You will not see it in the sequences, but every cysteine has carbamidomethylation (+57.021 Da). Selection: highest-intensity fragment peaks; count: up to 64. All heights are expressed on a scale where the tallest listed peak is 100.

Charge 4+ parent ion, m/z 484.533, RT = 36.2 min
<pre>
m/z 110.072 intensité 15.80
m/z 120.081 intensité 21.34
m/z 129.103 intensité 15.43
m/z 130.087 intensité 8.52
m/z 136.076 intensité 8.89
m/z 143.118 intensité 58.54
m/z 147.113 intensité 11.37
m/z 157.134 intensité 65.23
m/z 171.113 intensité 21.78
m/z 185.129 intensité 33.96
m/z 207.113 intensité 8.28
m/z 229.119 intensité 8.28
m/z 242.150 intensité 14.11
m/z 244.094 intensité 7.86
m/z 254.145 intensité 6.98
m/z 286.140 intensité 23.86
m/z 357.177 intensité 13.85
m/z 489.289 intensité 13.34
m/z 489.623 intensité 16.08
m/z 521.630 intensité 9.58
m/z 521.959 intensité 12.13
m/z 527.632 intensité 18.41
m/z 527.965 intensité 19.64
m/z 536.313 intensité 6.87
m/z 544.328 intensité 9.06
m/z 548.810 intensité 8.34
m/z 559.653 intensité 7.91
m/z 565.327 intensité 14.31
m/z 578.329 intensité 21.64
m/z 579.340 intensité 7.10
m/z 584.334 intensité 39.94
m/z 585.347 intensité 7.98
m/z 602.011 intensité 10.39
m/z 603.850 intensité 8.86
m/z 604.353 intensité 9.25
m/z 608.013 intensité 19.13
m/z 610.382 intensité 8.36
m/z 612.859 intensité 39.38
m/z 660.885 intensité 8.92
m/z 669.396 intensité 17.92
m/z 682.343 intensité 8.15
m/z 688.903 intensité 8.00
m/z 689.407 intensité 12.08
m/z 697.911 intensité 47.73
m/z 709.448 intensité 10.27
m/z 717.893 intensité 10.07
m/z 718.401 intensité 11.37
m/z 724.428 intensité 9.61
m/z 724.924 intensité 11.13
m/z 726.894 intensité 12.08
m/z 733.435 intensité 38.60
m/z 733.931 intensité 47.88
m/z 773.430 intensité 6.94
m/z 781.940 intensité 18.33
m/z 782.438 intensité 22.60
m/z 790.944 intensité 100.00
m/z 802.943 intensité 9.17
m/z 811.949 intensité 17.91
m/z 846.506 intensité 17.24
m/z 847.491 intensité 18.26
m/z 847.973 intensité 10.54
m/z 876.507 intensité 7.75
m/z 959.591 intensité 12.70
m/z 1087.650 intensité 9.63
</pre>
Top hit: LAGLDAGLHQ(deam)LHVRLHAL
Posterior probability: 80%
Other candidates: LAGLDAGLHQLHVR(cit)LHAL (confidence 10%)
The site of the modification is ambiguous.
Organism: Homo sapiens | Measured neutral mass: 1934.103 Da
Peak labels for the leading candidate:
m/z 110.072: immonium H
m/z 143.118: int GL-CO
m/z 157.134: a2
m/z 171.113: int GL
m/z 185.129: b2
m/z 229.119: int LD
m/z 242.150: b3
m/z 244.094: int DAG
m/z 286.140: int GLD
m/z 357.177: int AGLD
m/z 489.289: y13^3+
m/z 489.623: y13^3+ isotope
m/z 527.632: y14^3+
m/z 527.965: y14^3+ isotope
m/z 544.328: y9^2+
m/z 565.327: y15^3+
m/z 578.329: b16^3+
m/z 584.334: y16^3+
m/z 602.011: b17^3+
m/z 604.353: y10-NH3^2+
m/z 608.013: y17^3+
m/z 612.859: y10^2+
m/z 660.885: y11-NH3^2+
m/z 669.396: y11^2+
m/z 689.407: y12-NH3^2+
m/z 697.911: y12^2+
m/z 724.924: y13-NH3^2+
m/z 733.435: y13^2+
m/z 733.931: y13^2+ isotope
m/z 781.940: y14-H2O^2+
m/z 782.438: y14-NH3^2+
m/z 790.944: y14^2+
m/z 847.491: y15^2+
m/z 1087.650: y9

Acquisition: Material from Homo sapiens was analysed. Spectra were acquired by HCD fragmentation.